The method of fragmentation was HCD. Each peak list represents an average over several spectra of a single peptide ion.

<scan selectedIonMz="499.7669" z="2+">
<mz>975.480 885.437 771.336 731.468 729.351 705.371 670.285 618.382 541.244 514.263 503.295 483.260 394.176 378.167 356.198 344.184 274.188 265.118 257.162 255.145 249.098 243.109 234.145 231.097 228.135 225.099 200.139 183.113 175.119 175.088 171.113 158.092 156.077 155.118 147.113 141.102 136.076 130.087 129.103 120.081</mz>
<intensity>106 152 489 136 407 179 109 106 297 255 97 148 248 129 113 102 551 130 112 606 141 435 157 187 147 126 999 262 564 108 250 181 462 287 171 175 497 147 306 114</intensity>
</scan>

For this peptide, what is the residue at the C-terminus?
Histidine, i.e. H.

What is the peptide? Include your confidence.
  LGVSQSALSH: 0.99

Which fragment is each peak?
  156.077 y1
  243.109 y2
  514.263 y5
  729.351 y7
  885.437 y9
  171.113 b2
  225.099 y2-18

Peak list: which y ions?
y1, y2, y5, y7 and y9.

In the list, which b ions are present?
b2.